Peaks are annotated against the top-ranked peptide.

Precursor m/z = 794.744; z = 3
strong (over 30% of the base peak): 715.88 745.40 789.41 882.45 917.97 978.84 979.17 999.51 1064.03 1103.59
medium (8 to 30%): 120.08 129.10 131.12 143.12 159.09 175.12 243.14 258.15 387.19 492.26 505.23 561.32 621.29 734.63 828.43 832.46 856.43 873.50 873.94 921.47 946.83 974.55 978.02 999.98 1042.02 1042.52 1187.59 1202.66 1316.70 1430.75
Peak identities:
175.12 → y1
745.40 → y6
828.43 → y15^2
921.47 → y16^2
978.02 → y17^2
1042.52 → y18^2
143.12 → a2
159.09 → imm W
Plausible peptides:
1. AVQELWASAPTERTPAEWALR [90%]
Mods: none | Chemical formula: C107H164N30O32 | Theoretical neutral mass: 2381.2128 Da | Bonds covered: 6 of 20 | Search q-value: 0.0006 | Precursor neutral mass: 2381.210 Da
Probably co-isolated: SGLEYAWFNNVETKPGVGYPR (3+), giving b3 258.15, b4 387.19, y4 492.26, b6 621.29, y8 873.50, y9 974.55, y10 1103.59, y11 1202.66, y12 1316.70, y13 1430.75

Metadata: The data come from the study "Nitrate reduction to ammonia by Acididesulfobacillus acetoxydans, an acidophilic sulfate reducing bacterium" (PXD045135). organism=Acididesulfobacillus acetoxydans. Sample details: strain: DSM 29876; material: cells; medium: anoxic basal medium with glycerol and yeast extract; time: mid-exponential phase; treatment: nitrate as electron acceptor (20 mM nitrate). The digestion used trypsin. Tandem mass spectra were obtained on Orbitrap Exploris 480 by means of HCD fragmentation.